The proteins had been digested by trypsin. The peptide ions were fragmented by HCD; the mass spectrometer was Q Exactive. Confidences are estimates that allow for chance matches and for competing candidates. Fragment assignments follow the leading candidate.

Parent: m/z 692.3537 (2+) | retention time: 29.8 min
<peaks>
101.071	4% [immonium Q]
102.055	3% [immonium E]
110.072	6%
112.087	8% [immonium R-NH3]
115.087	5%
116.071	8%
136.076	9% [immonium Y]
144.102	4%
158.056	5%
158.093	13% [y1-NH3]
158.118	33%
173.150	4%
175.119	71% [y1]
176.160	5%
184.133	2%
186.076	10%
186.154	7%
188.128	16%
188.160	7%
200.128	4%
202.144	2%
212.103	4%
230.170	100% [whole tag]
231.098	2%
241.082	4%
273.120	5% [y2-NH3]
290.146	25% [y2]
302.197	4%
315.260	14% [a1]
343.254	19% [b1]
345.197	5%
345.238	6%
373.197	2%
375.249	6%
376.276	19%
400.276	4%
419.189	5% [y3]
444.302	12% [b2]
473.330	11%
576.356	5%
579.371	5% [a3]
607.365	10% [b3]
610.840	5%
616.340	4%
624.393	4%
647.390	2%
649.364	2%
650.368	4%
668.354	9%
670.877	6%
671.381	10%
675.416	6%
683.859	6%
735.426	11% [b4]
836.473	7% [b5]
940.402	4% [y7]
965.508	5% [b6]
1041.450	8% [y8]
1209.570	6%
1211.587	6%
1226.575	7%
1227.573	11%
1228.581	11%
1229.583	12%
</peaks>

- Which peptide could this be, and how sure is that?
  (tmt)-LTYQTEEDR (confidence 0.99)

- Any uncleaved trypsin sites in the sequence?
  No, none.

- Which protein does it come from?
  Myosin-2 (Myh2, G3UW82), residues 1857 to 1865 (other genes whose proteins hold it: 5).

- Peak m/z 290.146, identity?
  It is y2 at m/z 290.146: the last 2 residues (DR), charge 1+.